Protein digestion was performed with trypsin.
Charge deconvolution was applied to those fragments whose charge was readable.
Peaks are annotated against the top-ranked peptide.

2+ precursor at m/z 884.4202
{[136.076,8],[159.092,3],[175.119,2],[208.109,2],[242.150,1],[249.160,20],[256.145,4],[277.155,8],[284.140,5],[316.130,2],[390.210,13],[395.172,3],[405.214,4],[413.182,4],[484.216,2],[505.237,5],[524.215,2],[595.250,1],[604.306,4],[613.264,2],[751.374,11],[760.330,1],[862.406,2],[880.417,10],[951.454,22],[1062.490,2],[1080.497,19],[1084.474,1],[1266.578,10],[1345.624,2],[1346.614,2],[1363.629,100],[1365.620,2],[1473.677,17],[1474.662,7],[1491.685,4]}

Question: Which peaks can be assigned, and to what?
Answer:
y1+: 175.119
y3+: 390.210
y4+: 505.237
y5+: 604.306
y6+: 751.374
y7+: 880.417
y8+: 951.454
y9+: 1080.497
y10+: 1266.578
y11+: 1363.629
y12+: 1491.685
b2+: 277.155
b3+: 405.214
y7-H2O+: 862.406
y9-H2O+: 1062.490
y11-H2O+: 1345.624
y11-NH3+: 1346.614
y12-H2O+: 1473.677
y12-NH3+: 1474.662
a2+: 249.160
internal IQ: 242.150
internal PW-CO: 256.145
internal PW: 284.140
internal WE: 316.130
internal PWE-H2O: 395.172
internal PWE: 413.182
internal PWEA: 484.216
internal PWEAE: 613.264
internal PWEAEF: 760.330
imm Y: 136.076
imm W: 159.092

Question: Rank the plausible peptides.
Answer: YIQPWEAEFVDSQR - 0.99

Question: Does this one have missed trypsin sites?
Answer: The peptide contains none.

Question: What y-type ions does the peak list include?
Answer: y1, y3, y4, y5, y6, y7, y8, y9, y10, y11 and y12.

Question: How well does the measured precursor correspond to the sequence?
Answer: The m/z should be 884.4205 in theory, so the error is -0.3 ppm.